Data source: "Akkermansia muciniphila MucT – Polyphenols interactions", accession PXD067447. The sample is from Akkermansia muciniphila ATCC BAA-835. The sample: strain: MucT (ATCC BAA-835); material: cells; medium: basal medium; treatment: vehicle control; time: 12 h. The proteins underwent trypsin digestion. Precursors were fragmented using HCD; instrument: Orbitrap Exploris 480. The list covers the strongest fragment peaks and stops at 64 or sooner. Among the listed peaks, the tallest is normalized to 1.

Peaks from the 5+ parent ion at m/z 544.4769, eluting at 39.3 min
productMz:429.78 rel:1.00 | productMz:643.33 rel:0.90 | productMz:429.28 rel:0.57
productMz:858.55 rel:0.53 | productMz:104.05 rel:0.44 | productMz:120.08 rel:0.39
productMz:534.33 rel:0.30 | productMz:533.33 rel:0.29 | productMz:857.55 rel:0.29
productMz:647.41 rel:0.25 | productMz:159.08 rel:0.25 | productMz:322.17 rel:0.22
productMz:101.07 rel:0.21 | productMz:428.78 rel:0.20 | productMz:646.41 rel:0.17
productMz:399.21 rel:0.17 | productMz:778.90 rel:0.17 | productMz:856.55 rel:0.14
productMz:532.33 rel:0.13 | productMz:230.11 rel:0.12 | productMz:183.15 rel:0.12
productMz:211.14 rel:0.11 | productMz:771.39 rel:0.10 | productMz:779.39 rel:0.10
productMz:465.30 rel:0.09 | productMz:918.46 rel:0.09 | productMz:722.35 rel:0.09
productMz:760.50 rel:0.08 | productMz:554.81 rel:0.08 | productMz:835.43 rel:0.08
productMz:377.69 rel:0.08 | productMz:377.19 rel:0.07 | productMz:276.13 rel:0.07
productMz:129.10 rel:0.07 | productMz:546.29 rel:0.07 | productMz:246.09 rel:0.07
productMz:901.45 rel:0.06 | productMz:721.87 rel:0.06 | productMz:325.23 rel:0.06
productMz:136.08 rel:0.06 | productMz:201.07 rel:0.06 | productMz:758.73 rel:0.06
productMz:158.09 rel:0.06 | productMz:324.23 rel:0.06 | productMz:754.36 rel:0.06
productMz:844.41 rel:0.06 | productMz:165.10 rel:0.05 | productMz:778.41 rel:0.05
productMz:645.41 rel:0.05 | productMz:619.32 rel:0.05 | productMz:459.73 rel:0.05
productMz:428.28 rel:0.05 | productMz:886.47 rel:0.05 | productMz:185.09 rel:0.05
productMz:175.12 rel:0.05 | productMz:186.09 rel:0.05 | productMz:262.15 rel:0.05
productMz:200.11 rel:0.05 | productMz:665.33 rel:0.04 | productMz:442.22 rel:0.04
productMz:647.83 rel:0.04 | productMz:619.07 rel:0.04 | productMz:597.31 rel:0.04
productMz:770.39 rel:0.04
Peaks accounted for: 175.12 -> y1 +R; 262.15 -> y2 +S; 399.21 -> y3 +H; 200.11 -> y3++; 643.33 -> y5 +PF; 322.17 -> y5++; 771.39 -> y6 +Q; 918.46 -> y7 +F; 459.73 -> y7++; 758.73 -> y18+++; 246.09 -> b2 +MN; 844.41 -> b14++; 158.09 -> y1-NH3; 754.36 -> y6-NH3; 377.19 -> y6-H2O++; 377.69 -> y6-NH3++; 101.07 -> immonium Q; 104.05 -> immonium M; 120.08 -> immonium F
Plausible peptides: {"MNAQDELKIRDMEILFQPFHSR": "90%"}
PTMs: none
Precursor error: +2.3 ppm
Bonds covered: 9 of 21
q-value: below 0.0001
Neutral mass: 2717.348 Da